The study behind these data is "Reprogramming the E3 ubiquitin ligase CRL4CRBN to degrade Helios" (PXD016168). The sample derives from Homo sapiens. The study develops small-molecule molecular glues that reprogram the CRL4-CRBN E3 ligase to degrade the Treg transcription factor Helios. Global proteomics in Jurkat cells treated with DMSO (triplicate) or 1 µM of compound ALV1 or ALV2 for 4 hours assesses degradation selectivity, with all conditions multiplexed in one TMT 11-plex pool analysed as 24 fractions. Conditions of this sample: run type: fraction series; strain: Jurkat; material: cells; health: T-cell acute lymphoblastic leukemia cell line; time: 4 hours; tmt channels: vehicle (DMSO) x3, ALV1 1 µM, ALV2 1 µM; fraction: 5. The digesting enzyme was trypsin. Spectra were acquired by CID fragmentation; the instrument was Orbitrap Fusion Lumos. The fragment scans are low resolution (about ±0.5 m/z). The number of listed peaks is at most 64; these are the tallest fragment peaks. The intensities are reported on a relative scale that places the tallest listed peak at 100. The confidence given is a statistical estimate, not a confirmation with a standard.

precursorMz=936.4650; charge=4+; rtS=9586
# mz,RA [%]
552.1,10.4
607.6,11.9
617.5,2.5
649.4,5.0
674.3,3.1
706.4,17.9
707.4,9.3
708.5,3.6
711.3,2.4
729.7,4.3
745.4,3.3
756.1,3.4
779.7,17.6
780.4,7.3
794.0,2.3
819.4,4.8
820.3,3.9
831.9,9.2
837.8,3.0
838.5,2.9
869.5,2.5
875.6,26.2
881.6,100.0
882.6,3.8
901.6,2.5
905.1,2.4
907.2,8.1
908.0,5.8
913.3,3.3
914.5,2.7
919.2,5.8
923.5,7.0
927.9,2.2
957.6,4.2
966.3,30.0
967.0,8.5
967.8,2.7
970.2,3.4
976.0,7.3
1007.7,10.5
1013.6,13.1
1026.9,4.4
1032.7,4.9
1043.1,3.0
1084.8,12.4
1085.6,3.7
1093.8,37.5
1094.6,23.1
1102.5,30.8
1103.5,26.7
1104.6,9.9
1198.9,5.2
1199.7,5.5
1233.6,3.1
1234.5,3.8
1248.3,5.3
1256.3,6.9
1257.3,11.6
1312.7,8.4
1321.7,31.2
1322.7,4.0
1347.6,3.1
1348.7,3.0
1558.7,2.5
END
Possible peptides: {"(tmt)-DDLTAVQGTTPYTHSNPGTPINMPWLGSTQTGR": "90%"}
Modified residues: a TMT 6/10/11-plex tag on the N-terminus
Calculated monoisotopic mass: 3741.8260 Da
Precursor mass error: +1.3 ppm
From protein: DmX-like protein 1 (DMXL1, Q9Y485)
Species: Homo sapiens
Measured neutral mass: 3741.831 Da
What each peak is: 649.4 is y6; 706.4 is y7; 819.4 is y8; 1102.5 is y10; 552.1 is y10(2+); 1233.6 is y11; 617.5 is y11(2+); 1347.6 is y12; 779.7 is y14(2+); 907.2 is y17(2+); 1007.7 is y19(2+); 745.4 is b5; 966.3 is b16(2+); 1043.1 is b18(2+); 1093.8 is b19(2+); 707.4 is y7+i; 1103.5 is y10+i; 1348.7 is y12+i